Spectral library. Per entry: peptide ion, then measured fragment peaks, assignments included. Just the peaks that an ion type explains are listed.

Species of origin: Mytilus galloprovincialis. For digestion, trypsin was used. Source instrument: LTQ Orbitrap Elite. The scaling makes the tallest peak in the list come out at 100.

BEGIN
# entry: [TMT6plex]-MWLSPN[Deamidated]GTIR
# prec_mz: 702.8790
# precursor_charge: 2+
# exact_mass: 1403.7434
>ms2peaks
(175.1187,19) = y1
(230.1701,57) = cleaved tag
(271.1771,8) = y2-NH3
(333.2161,25) = a1
(361.2108,37) = b1
(446.2722,100) = y4
(519.2944,8) = a2
(543.2854,9) = y5-H2O
(547.2892,39) = b2
(561.2995,18) = y5
(632.3804,8) = a3
(641.3241,21) = y6-NH3
(658.3529,11) = y6
(660.3726,23) = b3
(719.4106,6) = a4
(729.3957,8) = b4-H2O
(747.4057,30) = b4
(858.4692,13) = y8
(959.4921,15) = b6
(1044.5505,25) = y9
END
Estimated probability: 99%

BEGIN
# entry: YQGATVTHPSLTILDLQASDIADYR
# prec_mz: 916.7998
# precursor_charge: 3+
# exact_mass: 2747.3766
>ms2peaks
(110.0708,24) = imm. H
(136.0754,100) = imm. Y
(175.1182,14) = y1
(201.1225,7) = int TV
(292.1282,20) = b2
(321.1547,10) = a3
(338.1811,98) = y2
(349.1494,18) = b3
(524.2454,10) = y4
(567.2869,10) = y10-H2O++
(637.3293,37) = y5
(752.3551,12) = y6
(830.4070,9) = a8
(839.3875,44) = y7
(858.4077,18) = b8
(910.4241,60) = y8
(1021.4581,25) = y9-NH3
(1038.4822,35) = y9
(1151.5634,32) = y10
(1155.5757,7) = b11
(1256.6182,12) = b12
(1266.5923,16) = y11
(1379.6763,22) = y12
(1593.7961,7) = y14
(1597.8169,8) = b15
(1890.9801,19) = y17
END
Estimated probability: 99%

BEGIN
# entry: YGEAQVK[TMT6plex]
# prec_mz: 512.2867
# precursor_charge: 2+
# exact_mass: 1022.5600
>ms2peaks
(102.0549,16) = imm. E
(136.0755,96) = imm. Y
(159.0764,5) = int GE-CO
(173.0917,5) = int EA-CO
(183.0759,7) = int EA-H2O
(187.0710,18) = int GE
(193.0970,20) = a2
(200.1027,14) = int AQ
(201.0868,6) = int EA
(221.0915,54) = b2
(230.1697,41) = cleaved tag
(258.1081,12) = int GEA
(322.1391,3) = a3
(350.1339,22) = b3
(376.2751,100) = y1
(421.1720,5) = b4
(475.3436,82) = y2
(585.3925,5) = y3-H2O
(586.3751,32) = y3-NH3
(603.4019,38) = y3
(657.4126,4) = y4-NH3
(674.4390,34) = y4
(803.4814,5) = y5
(843.4778,4) = y6-NH3
(860.5016,15) = y6
END
Estimated probability: 99%

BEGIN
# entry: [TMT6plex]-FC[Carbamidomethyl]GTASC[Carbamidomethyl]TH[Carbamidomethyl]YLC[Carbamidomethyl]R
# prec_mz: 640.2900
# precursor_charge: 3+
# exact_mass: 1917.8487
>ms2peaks
(110.0715,13) = imm. H
(120.0808,28) = imm. F
(133.0431,32) = imm. C(cam)
(136.0758,13) = imm. Y
(175.1190,35) = y1
(230.1701,60) = cleaved tag
(296.1359,15) = int TH[Carbamidomethyl]
(318.1237,16) = y2-NH3
(330.1577,12) = int H[Carbamidomethyl]Y-CO
(335.1510,18) = y2
(358.1528,10) = int H[Carbamidomethyl]Y
(377.2392,14) = b1
(448.2343,36) = y3
(537.2693,19) = b2
(594.2921,37) = b3
(611.2972,100) = y4
(667.3430,26) = a4
(677.3289,14) = b4-H2O
(695.3393,63) = b4
(766.3777,42) = b5
(788.3503,13) = y5-NH3
(805.3745,65) = y5
(825.4169,11) = a6
(853.4067,37) = b6
(906.4221,33) = y6
(1013.4338,19) = b7
(1066.4497,14) = y7
(1153.4905,29) = y8
(1382.5818,28) = y11
(1542.6084,16) = y12
END
Estimated probability: 90%

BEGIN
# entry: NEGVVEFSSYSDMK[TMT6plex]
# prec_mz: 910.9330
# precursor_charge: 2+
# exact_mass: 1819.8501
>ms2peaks
(216.0986,23) = a2
(230.1713,30) = cleaved tag
(244.0926,100) = b2
(301.1143,60) = b3
(507.3174,65) = y2
(622.3475,17) = y3
(709.3801,38) = y4
(872.4429,18) = y5
(959.4741,18) = y6
(1046.5012,43) = y7
(1095.4796,21) = b10-NH3
(1322.6089,66) = y9
END
Estimated probability: 99%